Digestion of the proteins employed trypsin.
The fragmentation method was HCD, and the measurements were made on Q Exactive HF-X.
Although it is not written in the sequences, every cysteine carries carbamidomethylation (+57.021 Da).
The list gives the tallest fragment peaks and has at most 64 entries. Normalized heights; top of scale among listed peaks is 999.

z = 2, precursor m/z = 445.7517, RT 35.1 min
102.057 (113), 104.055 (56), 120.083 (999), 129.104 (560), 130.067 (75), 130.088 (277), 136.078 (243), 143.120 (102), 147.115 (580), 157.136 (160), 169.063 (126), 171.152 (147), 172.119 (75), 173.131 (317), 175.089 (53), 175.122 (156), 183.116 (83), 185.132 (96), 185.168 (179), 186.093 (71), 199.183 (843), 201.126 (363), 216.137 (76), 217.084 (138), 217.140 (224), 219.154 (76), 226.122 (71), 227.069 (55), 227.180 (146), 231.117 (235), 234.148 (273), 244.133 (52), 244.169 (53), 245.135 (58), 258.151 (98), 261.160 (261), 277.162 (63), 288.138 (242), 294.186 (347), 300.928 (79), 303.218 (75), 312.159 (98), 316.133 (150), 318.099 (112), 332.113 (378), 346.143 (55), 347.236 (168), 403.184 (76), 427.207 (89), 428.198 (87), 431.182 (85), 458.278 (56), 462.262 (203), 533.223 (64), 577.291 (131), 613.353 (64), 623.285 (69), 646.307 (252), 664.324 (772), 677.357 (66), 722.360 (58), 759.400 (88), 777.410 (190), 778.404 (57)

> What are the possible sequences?
LLSN(deam)DLSK
Probability correct: 0.99

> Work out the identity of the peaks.
mz,ion
147.115,y1
234.148,y2
347.236,y3
462.262,y4
577.291,y5
664.324,y6
777.410,y7
227.180,b2
129.104,y1-18
130.088,y1-17
216.137,y2-18
646.307,y6-18
759.400,y7-18
199.183,a2
318.099,internal-SN(deam)D
431.182,internal-LSN(deam)D

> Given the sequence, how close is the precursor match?
The theoretical m/z is 445.7451, which gives an error of +14.8 ppm.

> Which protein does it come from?
Aminomethyltransferase (gcvT, A0A2X0S375, Brochothrix thermosphacta), residues 71 to 78.

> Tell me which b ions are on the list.
b2.

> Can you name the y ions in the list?
y1, y2, y3, y4, y5, y6 and y7.